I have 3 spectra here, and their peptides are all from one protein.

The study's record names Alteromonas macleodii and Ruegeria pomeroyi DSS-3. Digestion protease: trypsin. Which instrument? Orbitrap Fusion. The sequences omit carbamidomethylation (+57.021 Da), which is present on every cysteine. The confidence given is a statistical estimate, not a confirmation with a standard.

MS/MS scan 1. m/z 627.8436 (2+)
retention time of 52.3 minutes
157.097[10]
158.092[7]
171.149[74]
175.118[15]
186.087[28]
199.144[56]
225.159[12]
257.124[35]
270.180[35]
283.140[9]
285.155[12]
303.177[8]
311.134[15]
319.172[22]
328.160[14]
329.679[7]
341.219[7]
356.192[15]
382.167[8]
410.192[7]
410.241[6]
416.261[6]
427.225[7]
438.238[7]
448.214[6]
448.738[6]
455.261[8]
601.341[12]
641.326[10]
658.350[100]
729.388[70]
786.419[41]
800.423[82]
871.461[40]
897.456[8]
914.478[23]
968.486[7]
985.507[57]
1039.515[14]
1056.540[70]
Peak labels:
158.092  y(1)-NH3
171.149  a(2)
175.118  y(1)
186.087  internal-AN
199.144  b(2)
257.124  internal-ANA
270.180  b(3)
285.155  internal-VAN
319.172  y(3)
328.160  internal-ANAA
329.679  y(6) 2+
356.192  y(7)-H2O 2+
427.225  y(9)-H2O 2+
438.238  b(5)-NH3
448.214  y(4)
455.261  b(5)
641.326  y(6)-NH3
658.350  y(6)
729.388  y(7)
800.423  y(8)
871.461  y(9)
968.486  y(10)-NH3
985.507  y(10)
1039.515  y(11)-NH3
1056.540  y(11)
Best candidate: VVANAAAPIEGSR
Certainty: near certain
Probable co-eluting peptide: GVLAQGQGQIQR, charge 2, m/z 627.85; its peaks: b(2) 157.097, y(2) 303.177, b(4) 341.219, y(3) 416.261, y(5) 601.341, y(7) 786.419, y(8) 914.478

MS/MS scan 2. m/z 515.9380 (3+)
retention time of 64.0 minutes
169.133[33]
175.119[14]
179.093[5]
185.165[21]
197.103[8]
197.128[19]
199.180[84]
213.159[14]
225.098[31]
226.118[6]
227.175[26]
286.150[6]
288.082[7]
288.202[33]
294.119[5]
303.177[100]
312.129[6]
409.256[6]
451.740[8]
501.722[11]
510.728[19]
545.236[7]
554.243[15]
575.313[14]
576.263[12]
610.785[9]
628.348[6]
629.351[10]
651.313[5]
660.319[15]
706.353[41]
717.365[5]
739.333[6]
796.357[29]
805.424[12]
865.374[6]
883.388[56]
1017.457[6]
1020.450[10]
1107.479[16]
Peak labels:
175.119  y(1)
185.165  internal-IV-CO
197.103  internal-SH-CO
199.180  a(2)
213.159  internal-IV
225.098  internal-SH
227.175  b(2)
286.150  y(2)-NH3
294.119  internal-SHS-H2O
303.177  y(2)
312.129  internal-SHS
501.722  y(9)-H2O 2+
510.728  y(9) 2+
545.236  y(10)-H2O 2+
554.243  y(10) 2+
610.785  y(11) 2+
651.313  y(12)-H2O 2+
660.319  y(12) 2+
739.333  y(6)
796.357  y(7)
865.374  y(8)-H2O
883.388  y(8)
1020.450  y(9)
1107.479  y(10)
Best candidate: IIVLSHSGYGTDQR
Certainty: near certain
Probable co-eluting peptide: GAPVMATDLR, charge 2, m/z 515.77; its peaks: b(3) 226.118, y(2) 288.202, y(5) 575.313, y(6) 706.353, y(7) 805.424

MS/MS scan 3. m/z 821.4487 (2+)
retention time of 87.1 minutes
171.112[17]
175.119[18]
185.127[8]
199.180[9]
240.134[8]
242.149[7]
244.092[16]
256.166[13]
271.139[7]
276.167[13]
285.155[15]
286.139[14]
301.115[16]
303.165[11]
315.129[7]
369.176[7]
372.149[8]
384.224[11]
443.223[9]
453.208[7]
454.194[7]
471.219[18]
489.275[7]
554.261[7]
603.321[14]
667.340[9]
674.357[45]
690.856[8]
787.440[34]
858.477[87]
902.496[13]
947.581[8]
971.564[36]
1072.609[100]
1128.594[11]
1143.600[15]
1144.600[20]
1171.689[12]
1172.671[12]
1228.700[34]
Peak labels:
171.112  b(2)
175.119  y(1)
185.127  internal-IA
244.092  internal-DQ
256.166  internal-AIA
285.155  internal-QGV
286.139  b(3)
301.115  internal-DQG
315.129  internal-ADQ
372.149  internal-ADQG
443.223  a(5)
453.208  b(5)-H2O
454.194  b(5)-NH3
471.219  b(5)
489.275  y(5)
603.321  y(6)
674.357  y(7)
787.440  y(8)
858.477  y(9)
971.564  y(10)
1072.609  y(11)
1228.700  y(13)
Best candidate: VADQGVTIAIANSGGLR
Certainty: near certain

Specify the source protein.
Ser/Thr protein phosphatase/nucleotidase, putative (SPO2904, Q5LPE4, Ruegeria pomeroyi).

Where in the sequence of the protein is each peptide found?
IIVLSHSGYGTDQR (212-225), VVANAAAPIEGSR (326-338), VADQGVTIAIANSGGLR (360-376).

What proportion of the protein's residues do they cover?
Coverage: 44 of 524 residues, 8%.